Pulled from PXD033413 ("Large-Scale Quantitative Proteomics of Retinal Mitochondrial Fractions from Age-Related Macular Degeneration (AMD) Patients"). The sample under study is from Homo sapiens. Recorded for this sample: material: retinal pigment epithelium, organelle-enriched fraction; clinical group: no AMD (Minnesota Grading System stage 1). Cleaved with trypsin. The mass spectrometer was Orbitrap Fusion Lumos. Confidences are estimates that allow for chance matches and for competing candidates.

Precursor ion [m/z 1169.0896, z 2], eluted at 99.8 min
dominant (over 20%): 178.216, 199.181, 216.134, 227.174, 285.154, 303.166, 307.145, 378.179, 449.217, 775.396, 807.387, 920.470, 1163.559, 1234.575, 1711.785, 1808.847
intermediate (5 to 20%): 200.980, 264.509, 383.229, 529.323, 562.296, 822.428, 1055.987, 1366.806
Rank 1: LISSKPGC[Carbamidomethyl]FIAGADINMLAAC[Carbamidomethyl]K [0.99]
Mods: carbamidomethylation on C8 and carbamidomethylation on C21
Chemical formula: C101H169N27O30S3
Error: -1.9 ppm
Bonds covered: 11 of 21
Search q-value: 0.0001
Protein: Trifunctional enzyme subunit alpha, mitochondrial (HADHA, P40939)
Residues: 90-111
Neutral mass: 2336.165 Da
Order not shown by the fragments: S3-K5, G7-I10, G12-D14, N16-M17, C21-K22
Fragment matches: 199.181: a2+, 216.134: SK internal, 227.174: b2+, 285.154: SSK-H2O internal, 303.166: SSK internal, 307.145: y2+, 378.179: y3+, 383.229: b4-H2O+, 449.217: y4+, 562.296: y5+, 807.387: y7+, 920.470: y8+, 1055.987: y20++, 1163.559: y11+, 1234.575: y12+, 1711.785: y16+, 1808.847: y17+